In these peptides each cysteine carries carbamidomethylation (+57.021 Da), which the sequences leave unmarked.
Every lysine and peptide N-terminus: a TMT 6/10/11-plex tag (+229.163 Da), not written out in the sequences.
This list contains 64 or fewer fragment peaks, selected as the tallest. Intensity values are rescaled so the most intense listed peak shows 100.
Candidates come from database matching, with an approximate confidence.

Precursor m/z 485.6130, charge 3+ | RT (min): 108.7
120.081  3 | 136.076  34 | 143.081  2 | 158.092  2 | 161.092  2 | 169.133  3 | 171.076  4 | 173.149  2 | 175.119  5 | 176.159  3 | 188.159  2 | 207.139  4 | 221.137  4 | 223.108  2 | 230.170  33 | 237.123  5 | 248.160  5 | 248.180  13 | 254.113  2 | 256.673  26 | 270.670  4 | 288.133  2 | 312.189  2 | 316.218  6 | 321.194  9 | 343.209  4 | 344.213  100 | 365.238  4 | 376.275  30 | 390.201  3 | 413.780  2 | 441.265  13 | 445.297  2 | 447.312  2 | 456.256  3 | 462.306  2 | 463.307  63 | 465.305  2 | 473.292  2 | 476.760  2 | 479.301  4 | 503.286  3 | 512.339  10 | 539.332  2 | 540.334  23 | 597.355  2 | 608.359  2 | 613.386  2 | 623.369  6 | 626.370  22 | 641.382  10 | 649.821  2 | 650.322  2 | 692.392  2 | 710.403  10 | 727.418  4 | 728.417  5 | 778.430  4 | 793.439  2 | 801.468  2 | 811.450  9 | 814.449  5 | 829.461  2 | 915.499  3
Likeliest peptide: NPVTSTYSK
Match probability: 99%
Formula: C59[13C]8H109N13[15N]2O20
Monoisotopic mass: 1453.8182 Da
Explained intensity: 72%
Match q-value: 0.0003
Measured neutral mass: 1453.817 Da
Stretches of unproven order: none
Marked peaks: y1 376.275, y2 463.307, y3 626.370, y4 727.418, y5 814.449, y6 915.499, b1 344.213, b2 441.265, b3 540.334, b4 641.382, b5 728.417, b6 829.461, y2-H2O 445.297, y3-H2O 608.359, b4-H2O 623.369, b5-H2O 710.403, b6-H2O 811.450, a1 316.218, a3 512.339, a4 613.386, a6 801.468, Y immonium 136.076, tag ion 230.170

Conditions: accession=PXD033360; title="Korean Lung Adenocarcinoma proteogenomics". The sample material stems from Homo sapiens. Conditions of this sample: material: lung tissue; clinical group: never-smoker lung adenocarcinoma without EGFR or ALK alteration; extract: tryptic peptides, high-pH reversed-phase fraction, global proteome; fraction: 8. Proteolysis was carried out with trypsin. Fragmentation: HCD; instrument: Q Exactive.